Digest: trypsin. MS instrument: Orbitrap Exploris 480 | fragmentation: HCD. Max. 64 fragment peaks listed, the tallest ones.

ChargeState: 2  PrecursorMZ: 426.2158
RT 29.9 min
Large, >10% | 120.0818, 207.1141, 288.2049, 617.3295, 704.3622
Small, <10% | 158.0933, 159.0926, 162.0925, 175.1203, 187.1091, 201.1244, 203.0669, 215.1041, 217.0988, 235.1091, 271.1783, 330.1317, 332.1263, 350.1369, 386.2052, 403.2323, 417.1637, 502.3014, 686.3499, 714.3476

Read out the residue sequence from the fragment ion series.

The precursor, m/z 426.2158 with charge state 2+, has neutral mass 850.417 Da.

y-ion ladder, read starting at the C-terminus, from H2O plus a proton (19.018):
y1 175.1203: +156.1025 = R
y2 288.2049: +113.0846 = L/I
y3 403.2323: +115.0274 = D
y4 502.3014: +99.0691 = V
y5 617.3295: +115.0281 = D
y6 704.3622: +87.0327 = S
MH+ - last y ion: 147.06 = F

The b ions, taken from the N-terminus, build up from a proton (1.007):
b2 235.1091: +234.1018 = a gap that could be A + Y, or F + S, or H + P
b3 350.1369: +115.0278 = D

Record: peptide FSDVDIR, matched; mass 850.418 Da, calculated. The mass differences alone cannot distinguish L from I.

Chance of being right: 99%
Explained peaks: 120.0818: F immonium | 158.0933: y(1)-NH3 | 175.1203: y(1) | 187.1091: DV-CO internal | 203.0669: SD internal | 207.1141: a(2) | 215.1041: DV internal | 217.0988: b(2)-H2O | 235.1091: b(2) | 271.1783: y(2)-NH3 | 288.2049: y(2) | 330.1317: DVD internal | 332.1263: b(3)-H2O | 350.1369: b(3) | 386.2052: y(3)-NH3 | 403.2323: y(3) | 417.1637: SDVD internal | 502.3014: y(4) | 617.3295: y(5) | 686.3499: y(6)-H2O | 704.3622: y(6)